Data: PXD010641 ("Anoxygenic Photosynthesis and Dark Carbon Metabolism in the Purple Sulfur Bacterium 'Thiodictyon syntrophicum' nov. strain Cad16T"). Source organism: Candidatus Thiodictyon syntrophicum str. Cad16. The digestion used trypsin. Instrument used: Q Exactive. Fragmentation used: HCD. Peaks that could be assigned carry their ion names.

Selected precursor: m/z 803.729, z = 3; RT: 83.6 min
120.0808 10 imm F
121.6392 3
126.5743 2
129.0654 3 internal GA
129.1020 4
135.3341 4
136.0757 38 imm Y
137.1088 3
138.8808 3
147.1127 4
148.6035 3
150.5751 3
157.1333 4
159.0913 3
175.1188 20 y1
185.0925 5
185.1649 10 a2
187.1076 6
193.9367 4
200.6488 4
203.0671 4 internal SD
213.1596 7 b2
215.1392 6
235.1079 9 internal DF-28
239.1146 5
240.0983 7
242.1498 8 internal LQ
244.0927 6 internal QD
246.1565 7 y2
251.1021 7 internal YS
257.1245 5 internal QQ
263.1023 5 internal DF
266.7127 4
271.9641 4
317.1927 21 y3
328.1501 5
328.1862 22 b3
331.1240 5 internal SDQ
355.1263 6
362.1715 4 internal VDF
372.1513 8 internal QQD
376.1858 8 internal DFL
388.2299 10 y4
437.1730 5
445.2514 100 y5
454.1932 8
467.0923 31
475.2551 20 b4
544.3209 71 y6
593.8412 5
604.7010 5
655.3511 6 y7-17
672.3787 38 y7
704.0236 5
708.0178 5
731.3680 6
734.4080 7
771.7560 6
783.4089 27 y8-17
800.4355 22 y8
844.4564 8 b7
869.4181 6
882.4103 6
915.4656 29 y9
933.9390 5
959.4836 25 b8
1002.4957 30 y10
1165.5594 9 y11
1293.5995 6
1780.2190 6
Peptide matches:
* LVDFLQQDVADYSDQQVGAAAR [confident, 99%]
Chemical formula: C104H161N29O37; Protein's organism: Candidatus Thiodictyon; Observed mass: 2408.165 Da